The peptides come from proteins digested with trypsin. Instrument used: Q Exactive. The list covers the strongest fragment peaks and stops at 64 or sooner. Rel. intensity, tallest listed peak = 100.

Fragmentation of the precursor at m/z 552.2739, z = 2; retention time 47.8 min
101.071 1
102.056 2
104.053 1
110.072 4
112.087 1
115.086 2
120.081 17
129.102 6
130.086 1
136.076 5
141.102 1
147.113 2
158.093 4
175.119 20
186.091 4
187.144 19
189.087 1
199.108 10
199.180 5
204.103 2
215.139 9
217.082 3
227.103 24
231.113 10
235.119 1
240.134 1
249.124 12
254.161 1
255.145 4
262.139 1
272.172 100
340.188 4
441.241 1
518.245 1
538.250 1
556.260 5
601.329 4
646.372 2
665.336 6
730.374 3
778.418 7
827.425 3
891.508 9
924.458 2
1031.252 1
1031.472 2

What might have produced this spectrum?
EFPELTDPR [0.99]

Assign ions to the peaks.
[(175.119, "y1"), (272.172, "y2"), (601.329, "y5"), (730.374, "y6"), (827.425, "y7"), (158.093, "y1-NH3"), (254.161, "y2-H2O"), (255.145, "y2-NH3"), (102.056, "a1"), (249.124, "a2"), (187.144, "int(LT-CO)"), (189.087, "int(TD-CO)"), (199.108, "int(PE-CO)"), (215.139, "int(LT)"), (217.082, "int(TD)"), (227.103, "int(PE)"), (340.188, "int(PEL)"), (556.260, "int(PELTD)"), (112.087, "Imm-R-NH3"), (120.081, "Imm-F")]

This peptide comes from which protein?
V-type ATP synthase alpha chain (atpA, A0A0B7GVM1, Treponema phagedenis), residues 279 to 287.

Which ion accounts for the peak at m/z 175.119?
m/z 175.119 corresponds to y1, i.e. the last residue (R), charge 1+.